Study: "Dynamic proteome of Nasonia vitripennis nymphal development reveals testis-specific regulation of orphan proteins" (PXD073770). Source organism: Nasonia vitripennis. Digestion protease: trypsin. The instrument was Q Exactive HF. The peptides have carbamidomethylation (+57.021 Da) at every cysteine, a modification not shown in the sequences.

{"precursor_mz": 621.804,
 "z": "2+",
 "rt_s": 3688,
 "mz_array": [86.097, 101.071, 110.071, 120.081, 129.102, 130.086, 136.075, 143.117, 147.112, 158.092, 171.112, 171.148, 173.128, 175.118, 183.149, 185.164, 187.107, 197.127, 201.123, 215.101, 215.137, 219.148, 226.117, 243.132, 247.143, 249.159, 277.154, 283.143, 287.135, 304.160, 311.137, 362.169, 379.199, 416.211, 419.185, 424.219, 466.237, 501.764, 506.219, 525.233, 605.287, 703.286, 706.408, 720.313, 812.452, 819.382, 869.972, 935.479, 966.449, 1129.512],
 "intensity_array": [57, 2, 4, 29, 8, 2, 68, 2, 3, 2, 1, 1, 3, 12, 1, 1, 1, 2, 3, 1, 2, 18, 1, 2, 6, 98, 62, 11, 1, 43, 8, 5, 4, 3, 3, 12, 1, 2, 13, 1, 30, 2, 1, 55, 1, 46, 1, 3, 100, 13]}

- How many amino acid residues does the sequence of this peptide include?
  10 residues long.

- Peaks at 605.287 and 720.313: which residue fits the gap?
  Taking the difference yields 115.026, in agreement with aspartate (D), residue mass 115.027.

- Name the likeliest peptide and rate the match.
  IYFVDVSDER
Certainty: 99%
Alternative assignments: none in contention

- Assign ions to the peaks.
  m/z 175.118: y1
m/z 304.160: y2
m/z 419.185: y3
m/z 506.219: y4
m/z 605.287: y5
m/z 720.313: y6
m/z 819.382: y7
m/z 966.449: y8
m/z 1129.512: y9
m/z 277.154: b2
m/z 424.219: b3
m/z 158.092: y1-NH3
m/z 287.135: y2-NH3
m/z 703.286: y6-NH3
m/z 249.159: a2
m/z 187.107: internal VS
m/z 215.101: internal VD
m/z 219.148: internal FV-CO
m/z 247.143: internal FV
m/z 283.143: internal YF-CO
m/z 311.137: internal YF
m/z 362.169: internal FVD
m/z 525.233: internal YFVD
m/z 86.097: imm. L/I
m/z 120.081: imm. F
m/z 136.075: imm. Y

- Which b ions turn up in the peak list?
  b2 and b3.

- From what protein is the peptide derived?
  Methanethiol oxidase (A0A7M7ISD1), residues 106 to 115 (not unique: other genes encoding it, 6).

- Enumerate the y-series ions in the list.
  y1, y2, y3, y4, y5, y6, y7, y8 and y9.